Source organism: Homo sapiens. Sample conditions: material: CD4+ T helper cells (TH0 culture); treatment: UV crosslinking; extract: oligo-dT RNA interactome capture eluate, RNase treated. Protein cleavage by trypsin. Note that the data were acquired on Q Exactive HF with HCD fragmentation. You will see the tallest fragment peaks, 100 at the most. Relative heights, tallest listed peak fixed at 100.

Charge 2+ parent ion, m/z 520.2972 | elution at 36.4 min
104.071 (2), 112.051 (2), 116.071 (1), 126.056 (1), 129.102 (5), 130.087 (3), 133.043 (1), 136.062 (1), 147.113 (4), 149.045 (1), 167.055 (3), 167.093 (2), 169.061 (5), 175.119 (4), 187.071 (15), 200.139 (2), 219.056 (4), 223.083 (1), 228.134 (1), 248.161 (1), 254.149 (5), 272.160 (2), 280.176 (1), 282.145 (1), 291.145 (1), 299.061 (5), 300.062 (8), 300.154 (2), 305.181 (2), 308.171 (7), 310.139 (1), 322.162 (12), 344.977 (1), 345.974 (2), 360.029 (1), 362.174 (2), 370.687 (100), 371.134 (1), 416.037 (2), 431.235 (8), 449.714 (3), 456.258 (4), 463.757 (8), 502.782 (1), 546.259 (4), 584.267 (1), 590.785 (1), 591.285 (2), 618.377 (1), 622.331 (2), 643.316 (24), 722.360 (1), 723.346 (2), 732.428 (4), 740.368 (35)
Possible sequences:
  LH(cam)NSLIGTK - 35%
  something unlisted - 65%
Fragment assignments: 463.757 (y8^2), 308.171 (b2), 129.102 (y1-18), 732.428 (y7), 147.113 (y1), 130.087 (y1-17), 305.181 (y3), 622.331 (b5), 280.176 (a2), 618.377 (y6), 248.161 (y2)